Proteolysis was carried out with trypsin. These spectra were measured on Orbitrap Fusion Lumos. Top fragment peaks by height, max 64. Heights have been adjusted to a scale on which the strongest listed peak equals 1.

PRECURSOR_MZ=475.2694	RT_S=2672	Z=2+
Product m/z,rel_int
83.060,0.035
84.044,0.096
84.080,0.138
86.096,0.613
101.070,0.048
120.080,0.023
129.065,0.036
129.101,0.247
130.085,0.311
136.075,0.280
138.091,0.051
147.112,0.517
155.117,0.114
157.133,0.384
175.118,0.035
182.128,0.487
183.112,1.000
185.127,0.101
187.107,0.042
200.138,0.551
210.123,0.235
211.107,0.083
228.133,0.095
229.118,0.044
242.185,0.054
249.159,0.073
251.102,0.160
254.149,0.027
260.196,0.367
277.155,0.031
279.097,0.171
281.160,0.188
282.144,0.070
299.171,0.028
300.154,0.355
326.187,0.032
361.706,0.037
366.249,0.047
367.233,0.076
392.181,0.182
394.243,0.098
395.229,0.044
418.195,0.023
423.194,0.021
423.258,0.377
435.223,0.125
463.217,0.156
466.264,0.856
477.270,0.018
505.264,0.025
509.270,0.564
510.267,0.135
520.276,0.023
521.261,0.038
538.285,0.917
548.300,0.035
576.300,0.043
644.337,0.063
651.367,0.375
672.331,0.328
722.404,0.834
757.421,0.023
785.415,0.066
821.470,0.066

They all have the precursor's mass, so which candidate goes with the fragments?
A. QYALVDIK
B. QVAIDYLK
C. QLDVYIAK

Candidate B: QVAIDYLK. The number of matched b and y ions is 3 for A, 11 for B and 2 for C.

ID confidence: 99%
Identified fragments:
* 84.044 = imm Q-17
* 84.080 = imm K-17
* 86.096 = imm L/I
* 101.070 = a1
* 129.101 = y1-18
* 130.085 = y1-17
* 136.075 = imm Y
* 147.112 = y1
* 157.133 = internal AI-28
* 185.127 = internal AI
* 200.138 = a2
* 210.123 = b2-18
* 211.107 = b2-17
* 228.133 = b2
* 229.118 = internal ID
* 242.185 = y2-18
* 249.159 = internal YL-28
* 251.102 = internal DY-28
* 260.196 = y2
* 277.155 = internal YL
* 279.097 = internal DY
* 281.160 = b3-18
* 282.144 = b3-17
* 299.171 = b3
* 300.154 = internal AID
* 326.187 = y5(2+)
* 361.706 = y6(2+)
* 392.181 = internal IDY
* 394.243 = b4-18
* 395.229 = b4-17
* 423.258 = y3
* 463.217 = internal AIDY
* 466.264 = parent-18(2+)
* 505.264 = internal IDYL
* 509.270 = b5-18
* 520.276 = y4-18
* 521.261 = y4-17
* 538.285 = y4
* 651.367 = y5
* 672.331 = b6-18
* 722.404 = y6
* 785.415 = b7-18
* 821.470 = y7